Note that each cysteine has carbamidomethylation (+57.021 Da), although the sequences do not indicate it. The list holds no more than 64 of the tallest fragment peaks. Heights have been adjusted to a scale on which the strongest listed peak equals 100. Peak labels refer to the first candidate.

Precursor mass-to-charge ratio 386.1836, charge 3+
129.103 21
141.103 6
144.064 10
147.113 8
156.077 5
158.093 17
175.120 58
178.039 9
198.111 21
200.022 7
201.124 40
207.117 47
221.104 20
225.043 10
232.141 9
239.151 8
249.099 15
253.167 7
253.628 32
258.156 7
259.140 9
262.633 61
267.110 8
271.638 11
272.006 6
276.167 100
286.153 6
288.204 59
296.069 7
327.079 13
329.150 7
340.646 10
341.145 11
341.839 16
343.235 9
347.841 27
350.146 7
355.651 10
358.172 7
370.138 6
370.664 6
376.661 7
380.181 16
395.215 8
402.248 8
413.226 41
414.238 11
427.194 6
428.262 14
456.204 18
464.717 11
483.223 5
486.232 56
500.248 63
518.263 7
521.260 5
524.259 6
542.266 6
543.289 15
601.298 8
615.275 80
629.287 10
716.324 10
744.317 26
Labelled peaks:
158.093,y1-NH3
175.120,y1
198.111,y3-H2O 2+
201.124,a2
207.117,y3 2+
249.099,EH-H2O internal
258.156,y2-H2O
259.140,y2-NH3
262.633,y4-H2O 2+
267.110,EH internal
271.638,y4 2+
276.167,y2
329.150,y5 2+
347.841,y8 3+
380.181,precursor-H2O 3+
395.215,y3-H2O
413.226,y3
456.204,y7-NH3 2+
464.717,y7 2+
483.223,b4-NH3
500.248,b4
521.260,y8 2+
524.259,y4-H2O
542.266,y4
615.275,b5
716.324,a6
744.317,b6
Plausible peptides:
  DLRN(+0.98)DEHTR (very strong, 99%)
PTMs: deamidation on N4
Molecular formula: C45H73N17O19
Mass error: +1.8 ppm
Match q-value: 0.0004
Organism: Homo sapiens

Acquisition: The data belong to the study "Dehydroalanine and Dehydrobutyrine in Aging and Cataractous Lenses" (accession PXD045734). Sample species: Homo sapiens. Conditions of this sample: material: lens fiber cells; extract: urea-insoluble fraction. Digestion: trypsin. Precursors were fragmented using HCD; instrument: Q Exactive.